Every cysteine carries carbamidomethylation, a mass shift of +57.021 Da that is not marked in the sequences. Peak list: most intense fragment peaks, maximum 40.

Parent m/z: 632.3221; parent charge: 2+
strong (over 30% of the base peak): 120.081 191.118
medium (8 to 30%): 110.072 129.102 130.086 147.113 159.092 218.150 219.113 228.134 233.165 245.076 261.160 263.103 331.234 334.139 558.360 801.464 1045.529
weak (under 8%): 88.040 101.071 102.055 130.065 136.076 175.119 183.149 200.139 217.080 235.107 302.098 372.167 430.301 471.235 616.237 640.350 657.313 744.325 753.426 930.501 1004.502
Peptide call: AFDEGWGAVIAK
Confidence: 99%
Modified residues: none
Formula: C59H86N14O17
Calculated mass: 1262.6295 Da
Error: +0.1 ppm
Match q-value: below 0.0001
Observed mass: 1262.630 Da
Peaks accounted for: 147.113 y1; 218.150 y2; 331.234 y3; 430.301 y4; 558.360 y6; 801.464 y8; 930.501 y9; 1045.529 y10; 219.113 b2; 334.139 b3; 129.102 y1-H2O; 130.086 y1-NH3; 200.139 y2-H2O; 191.118 a2; 217.080 DE-CO internal; 228.134 GAV internal; 235.107 FD-CO internal; 245.076 DE internal; 263.103 FD internal; 302.098 DEG internal; 372.167 GWGA internal; 88.040 imm(D); 102.055 imm(E); 120.081 imm(F); 159.092 imm(W)

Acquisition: The origin of the sample is Glycine max. The sample: material: leaf; setting: growth chamber, vermiculite; time: 28 days after planting. Proteolytic enzyme: trypsin. Analysis was carried out on Q Exactive HF.